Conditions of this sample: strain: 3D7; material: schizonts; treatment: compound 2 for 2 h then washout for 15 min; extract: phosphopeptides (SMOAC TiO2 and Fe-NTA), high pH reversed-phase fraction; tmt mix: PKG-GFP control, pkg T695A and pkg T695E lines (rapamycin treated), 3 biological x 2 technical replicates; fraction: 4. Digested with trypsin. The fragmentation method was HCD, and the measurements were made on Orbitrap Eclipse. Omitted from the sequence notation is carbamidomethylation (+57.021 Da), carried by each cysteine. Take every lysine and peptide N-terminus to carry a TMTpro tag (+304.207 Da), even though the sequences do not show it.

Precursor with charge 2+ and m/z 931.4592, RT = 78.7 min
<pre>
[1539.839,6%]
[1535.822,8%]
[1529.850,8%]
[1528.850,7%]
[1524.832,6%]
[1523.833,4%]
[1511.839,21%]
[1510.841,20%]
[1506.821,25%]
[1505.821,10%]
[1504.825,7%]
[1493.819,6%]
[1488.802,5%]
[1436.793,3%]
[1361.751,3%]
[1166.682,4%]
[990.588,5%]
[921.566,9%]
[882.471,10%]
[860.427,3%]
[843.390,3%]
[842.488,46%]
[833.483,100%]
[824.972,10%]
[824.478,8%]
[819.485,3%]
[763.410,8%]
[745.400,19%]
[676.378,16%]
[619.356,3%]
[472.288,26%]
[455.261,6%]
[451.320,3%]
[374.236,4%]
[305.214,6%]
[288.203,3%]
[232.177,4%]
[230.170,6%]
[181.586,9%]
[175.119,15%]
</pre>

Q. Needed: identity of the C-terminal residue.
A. Arginine, written R.

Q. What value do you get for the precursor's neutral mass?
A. From (m/z − 1.00728) × 2 we get 1860.904 Da.

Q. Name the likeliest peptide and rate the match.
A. S[+79.9663]KDS[+79.9663]GFPSIR
Chance of being right: 99%
Close rivals: -

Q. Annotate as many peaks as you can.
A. 175.119 y1 | 288.203 y2 | 305.214 tag ion | 455.261 y4-NH3 | 472.288 y4 | 619.356 y5 | 676.378 y6 | 745.400 y7-H3PO4 | 860.427 y8-H3PO4 | 882.471 p-H3PO4 2+ | 921.566 b3-H3PO4

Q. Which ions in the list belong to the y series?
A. y1, y2, y4, y5 and y6.

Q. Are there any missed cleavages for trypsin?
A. No cut occurred after K2, so the count is 1.